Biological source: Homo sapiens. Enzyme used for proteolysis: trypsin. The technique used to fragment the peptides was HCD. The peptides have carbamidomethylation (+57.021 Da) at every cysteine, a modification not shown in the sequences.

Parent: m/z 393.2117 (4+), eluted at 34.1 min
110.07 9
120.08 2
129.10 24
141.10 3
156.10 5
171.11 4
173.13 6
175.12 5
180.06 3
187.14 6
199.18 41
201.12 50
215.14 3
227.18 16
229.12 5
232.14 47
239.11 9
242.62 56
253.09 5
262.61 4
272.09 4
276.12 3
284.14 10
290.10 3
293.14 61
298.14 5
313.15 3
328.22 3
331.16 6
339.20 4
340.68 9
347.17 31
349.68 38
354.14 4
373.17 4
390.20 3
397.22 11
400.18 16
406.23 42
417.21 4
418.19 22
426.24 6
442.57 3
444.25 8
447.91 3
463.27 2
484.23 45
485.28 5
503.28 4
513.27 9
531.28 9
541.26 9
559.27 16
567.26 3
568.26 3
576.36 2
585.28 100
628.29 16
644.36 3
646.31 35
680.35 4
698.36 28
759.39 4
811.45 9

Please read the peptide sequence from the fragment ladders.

The precursor's neutral mass is 1568.818 Da, given m/z 393.2117 and charge 4+.

y series, C-terminal end first, starting from the mass of water plus a proton (19.018):
y1 175.12: +156.10 = R
y2 232.14: +57.02 = G
y3 347.17: +115.03 = D
y4 484.23: +137.06 = H
y5 585.28: +101.05 = T
y6 698.36: +113.08 = L/I
y7 811.45: +113.09 = L/I
From the last y ion to the intact peptide (MH+): 758.37 = a gap that this step does not resolve

b series (read from the N-terminus; start 1.007, a proton):
b2 229.12: +228.11 = a gap, perhaps D + L/I, or E + V, or M + P
b4 444.25: +215.13 = a gap, perhaps K + S
b5 559.27: +115.02 = D
b6 646.31: +87.04 = S
b7 759.39: +113.08 = L/I

From these steps alone: [gap 228.11][gap 215.13]DSLLLTHDGR. Leu and Ile weigh the same, so both are written L.

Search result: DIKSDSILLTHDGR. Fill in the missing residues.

The gap of 228.11 is DI, calculated 228.111.
The gap of 215.13 is KS, calculated 215.127.
The peptide's calculated mass is 1568.816 Da.

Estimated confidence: 99%
Peaks accounted for: 110.07 is imm H | 175.12 is y1+ | 187.14 is int. LT-CO | 199.18 is int. IL-CO | 201.12 is a2+ | 215.14 is int. LT | 227.18 is int. IL | 229.12 is b2+ | 232.14 is y2+ | 239.11 is int. TH | 242.62 is y4++ | 253.09 is int. HD | 272.09 is int. SDS-H2O | 284.14 is y5-H2O++ | 290.10 is int. SDS | 293.14 is y5++ | 313.15 is int. KSD-H2O | 331.16 is int. KSD | 339.20 is b3-H2O+ | 340.68 is y6-H2O++ | 347.17 is y3+ | 349.68 is y6++ | 354.14 is int. THD | 397.22 is y7-H2O++ | 406.23 is y7++ | 418.19 is int. KSDS | 426.24 is b4-H2O+ | 444.25 is b4+ | 447.91 is y12+++ | 484.23 is y4+ | 531.28 is a5+ | 541.26 is b5-H2O+ | 559.27 is b5+ | 585.28 is y5+ | 628.29 is b6-H2O+ | 646.31 is b6+ | 680.35 is y6-H2O+ | 698.36 is y6+ | 759.39 is b7+ | 811.45 is y7+